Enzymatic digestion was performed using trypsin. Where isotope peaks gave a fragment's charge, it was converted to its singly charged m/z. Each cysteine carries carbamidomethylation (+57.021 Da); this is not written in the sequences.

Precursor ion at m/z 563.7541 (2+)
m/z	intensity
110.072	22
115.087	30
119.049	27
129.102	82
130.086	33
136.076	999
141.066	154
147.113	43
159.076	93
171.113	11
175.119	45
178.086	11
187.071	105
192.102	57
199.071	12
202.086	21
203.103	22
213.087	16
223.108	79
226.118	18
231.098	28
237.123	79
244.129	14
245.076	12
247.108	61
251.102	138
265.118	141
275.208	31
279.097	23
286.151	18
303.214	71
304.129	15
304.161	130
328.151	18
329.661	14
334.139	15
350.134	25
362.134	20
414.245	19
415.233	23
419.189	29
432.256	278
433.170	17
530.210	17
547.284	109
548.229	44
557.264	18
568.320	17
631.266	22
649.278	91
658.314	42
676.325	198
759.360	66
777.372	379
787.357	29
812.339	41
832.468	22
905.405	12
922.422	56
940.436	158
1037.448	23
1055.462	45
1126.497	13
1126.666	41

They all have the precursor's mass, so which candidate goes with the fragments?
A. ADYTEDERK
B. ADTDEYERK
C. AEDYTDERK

A
Matching b and y ions: 10 for A, 6 for B and 5 for C.

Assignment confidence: 0.99
Fragment matches: 147.113 -> y1+, 303.214 -> y2+, 432.256 -> y3+, 547.284 -> y4+, 676.325 -> y5+, 777.372 -> y6+, 940.436 -> y7+, 1055.462 -> y8+, 187.071 -> b2+, 350.134 -> b3+, 129.102 -> y1-H2O+, 130.086 -> y1-NH3+, 414.245 -> y3-H2O+, 415.233 -> y3-NH3+, 658.314 -> y5-H2O+, 329.661 -> y5-H2O++, 759.360 -> y6-H2O+, 922.422 -> y7-H2O+, 1037.448 -> y8-H2O+, 433.170 -> b4-H2O+, 159.076 -> a2+, 1126.497 -> precursor+, 203.103 -> internal-TE-CO, 213.087 -> internal-TE-H2O, 231.098 -> internal-TE, 237.123 -> internal-YT-CO, 245.076 -> internal-ED, 247.108 -> internal-YT-H2O, 251.102 -> internal-DY-CO, 265.118 -> internal-YT, 279.097 -> internal-DY, 286.151 -> internal-ER, 136.076 -> Imm-Y